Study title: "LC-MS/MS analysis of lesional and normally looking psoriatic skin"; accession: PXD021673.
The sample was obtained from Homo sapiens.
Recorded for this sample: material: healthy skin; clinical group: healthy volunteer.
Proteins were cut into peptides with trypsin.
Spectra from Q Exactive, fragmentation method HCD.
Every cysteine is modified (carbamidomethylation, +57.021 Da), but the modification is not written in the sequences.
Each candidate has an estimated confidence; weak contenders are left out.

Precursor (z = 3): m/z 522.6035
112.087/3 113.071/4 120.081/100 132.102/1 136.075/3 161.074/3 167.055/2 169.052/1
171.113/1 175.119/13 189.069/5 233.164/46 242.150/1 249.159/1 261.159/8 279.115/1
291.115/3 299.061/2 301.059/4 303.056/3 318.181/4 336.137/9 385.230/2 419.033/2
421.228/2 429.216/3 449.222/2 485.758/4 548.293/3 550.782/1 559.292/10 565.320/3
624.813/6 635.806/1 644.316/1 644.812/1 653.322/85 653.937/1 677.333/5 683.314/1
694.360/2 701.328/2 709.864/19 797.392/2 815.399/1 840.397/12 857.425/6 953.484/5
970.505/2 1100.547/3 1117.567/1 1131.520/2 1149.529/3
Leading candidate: FLGMFLYEYARR [99%]
Monoisotopic mass: 1564.7861 Da | Intensity explained: 91% | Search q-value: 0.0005
Assigned peaks: 120.081 -> Imm-F; 653.322 -> y10(2+); 233.164 -> a2; 709.864 -> y11(2+); 175.119 -> y1; 840.397 -> y6-17; 559.292 -> y8(2+); 336.137 -> int GMF; 261.159 -> b2; 624.813 -> y9(2+); 857.425 -> y6; 677.333 -> y5-17; 953.484 -> y7-17; 189.069 -> int GM; 318.181 -> b3; 485.758 -> y7(2+); 565.320 -> y4; 136.075 -> Imm-Y; 161.074 -> int GM-28; 548.293 -> y4-17; 1100.547 -> y8-17; 429.216 -> y6(2+); 112.087 -> Imm-R-17; 421.228 -> a4; 449.222 -> b4; 694.360 -> y5; 970.505 -> y7; 385.230 -> y3-17; 279.115 -> int MF; 171.113 -> int LG; 644.812 -> y10-17(2+); 644.316 -> y10-18(2+); 550.782 -> y8-17(2+); 1117.567 -> y8